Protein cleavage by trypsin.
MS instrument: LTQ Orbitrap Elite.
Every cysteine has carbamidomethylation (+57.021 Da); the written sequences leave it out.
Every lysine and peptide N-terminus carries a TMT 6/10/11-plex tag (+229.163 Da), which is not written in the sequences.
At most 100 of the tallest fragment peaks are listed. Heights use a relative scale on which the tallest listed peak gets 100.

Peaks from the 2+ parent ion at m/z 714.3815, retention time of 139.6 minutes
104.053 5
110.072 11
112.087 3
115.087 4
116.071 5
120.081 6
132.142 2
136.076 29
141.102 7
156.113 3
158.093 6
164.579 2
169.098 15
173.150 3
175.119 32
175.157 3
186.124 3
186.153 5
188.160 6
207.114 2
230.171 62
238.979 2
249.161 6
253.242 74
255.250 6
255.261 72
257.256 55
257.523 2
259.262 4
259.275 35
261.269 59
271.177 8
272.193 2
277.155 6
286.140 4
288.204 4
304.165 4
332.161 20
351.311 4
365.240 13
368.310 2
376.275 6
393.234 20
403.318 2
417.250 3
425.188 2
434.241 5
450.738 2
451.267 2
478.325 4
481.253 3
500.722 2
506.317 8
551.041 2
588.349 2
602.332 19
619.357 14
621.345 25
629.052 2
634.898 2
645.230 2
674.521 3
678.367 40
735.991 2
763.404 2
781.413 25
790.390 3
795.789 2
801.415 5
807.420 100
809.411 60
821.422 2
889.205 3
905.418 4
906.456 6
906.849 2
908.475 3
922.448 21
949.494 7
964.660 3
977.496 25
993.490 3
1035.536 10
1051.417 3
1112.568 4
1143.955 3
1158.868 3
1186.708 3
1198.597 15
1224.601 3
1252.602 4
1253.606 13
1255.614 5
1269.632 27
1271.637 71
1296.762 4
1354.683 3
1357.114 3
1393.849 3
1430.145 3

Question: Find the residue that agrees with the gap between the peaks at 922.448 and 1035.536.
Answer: The interval measures 113.088 and matches leucine or isoleucine (L/I), residue mass 113.084.

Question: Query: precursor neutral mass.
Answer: 1426.748 Da, the result of (m/z minus 1.00728) times 2.

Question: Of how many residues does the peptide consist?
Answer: It contains 10 residues.

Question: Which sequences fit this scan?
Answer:
1. YIDGMPAYLR: 99%

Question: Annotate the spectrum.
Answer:
m/z 104.053: imm(M)
m/z 112.087: imm(R-NH3)
m/z 136.076: imm(Y)
m/z 158.093: y1-NH3
m/z 175.119: y1
m/z 230.171: intact tag
m/z 271.177: y2-NH3
m/z 286.140: internal-IDG
m/z 288.204: y2
m/z 332.161: internal-PAY
m/z 365.240: a1
m/z 393.234: b1
m/z 434.241: y3-NH3
m/z 451.267: y3
m/z 478.325: a2
m/z 506.317: b2
m/z 602.332: y5-NH3
m/z 619.357: y5
m/z 621.345: b3
m/z 678.367: b4
m/z 781.413: a5
m/z 790.390: y7-NH3
m/z 807.420: y7
m/z 809.411: b5
m/z 905.418: y8-NH3
m/z 906.456: b6
m/z 922.448: y8
m/z 977.496: b7
m/z 1035.536: y9

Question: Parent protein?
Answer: Laminin G domain-containing protein (MGAL_10B092396A, A0A8B6CD52), residues 4 to 13.

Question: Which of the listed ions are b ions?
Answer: b1, b2, b3, b4, b5, b6 and b7.

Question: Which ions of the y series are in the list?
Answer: y1, y2, y3, y5, y7, y8 and y9.

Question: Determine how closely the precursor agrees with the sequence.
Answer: Taking 714.3814 as the calculated m/z, the error equals +0.2 ppm.